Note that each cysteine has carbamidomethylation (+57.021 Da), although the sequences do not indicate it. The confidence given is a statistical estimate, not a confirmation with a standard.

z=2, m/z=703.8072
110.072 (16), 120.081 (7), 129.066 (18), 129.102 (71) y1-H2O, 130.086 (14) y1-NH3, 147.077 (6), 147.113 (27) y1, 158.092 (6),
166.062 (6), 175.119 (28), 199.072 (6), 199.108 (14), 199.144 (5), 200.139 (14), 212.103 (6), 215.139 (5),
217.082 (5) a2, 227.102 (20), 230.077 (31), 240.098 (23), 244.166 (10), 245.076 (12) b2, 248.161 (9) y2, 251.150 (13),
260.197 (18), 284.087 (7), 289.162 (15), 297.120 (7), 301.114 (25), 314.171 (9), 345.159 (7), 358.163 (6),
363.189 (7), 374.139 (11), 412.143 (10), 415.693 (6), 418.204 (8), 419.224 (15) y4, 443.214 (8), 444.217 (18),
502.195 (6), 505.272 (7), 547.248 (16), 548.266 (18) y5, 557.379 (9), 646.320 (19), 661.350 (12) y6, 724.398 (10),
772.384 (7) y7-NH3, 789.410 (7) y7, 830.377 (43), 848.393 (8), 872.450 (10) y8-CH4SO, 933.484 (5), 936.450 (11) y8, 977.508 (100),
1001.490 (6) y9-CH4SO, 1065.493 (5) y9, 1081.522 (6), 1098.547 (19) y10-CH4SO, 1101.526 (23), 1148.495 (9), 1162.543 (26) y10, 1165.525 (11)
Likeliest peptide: EDPEM[+15.9949]QIEGNTK
ID confidence: 0.99
Mods: oxidation on M5 | Chemical formula: C56H91N15O25S | Calculated monoisotopic mass: 1405.6031 Da | Mass error: -2.3 ppm | Share of listed intensity explained: 29% | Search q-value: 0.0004 | Neutral mass: 1405.600 Da | Residues the ladder does not order: E1-D2, G9-N10

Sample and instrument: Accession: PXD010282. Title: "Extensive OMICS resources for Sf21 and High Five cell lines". Organisms in this study: Spodoptera frugiperda and Trichoplusia ni. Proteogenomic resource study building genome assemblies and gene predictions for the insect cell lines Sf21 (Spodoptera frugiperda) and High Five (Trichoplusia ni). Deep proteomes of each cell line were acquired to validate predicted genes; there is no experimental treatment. Conditions of this sample: strain: Sf21; material: cells; extract: tryptic peptides, high pH reversed-phase prefractionated; method: MaxQuant Andromeda peak list, HCD FTMS. Proteolysis: trypsin. Multiply charged fragments may be listed at their singly charged m/z, since the data were charge-deconvoluted.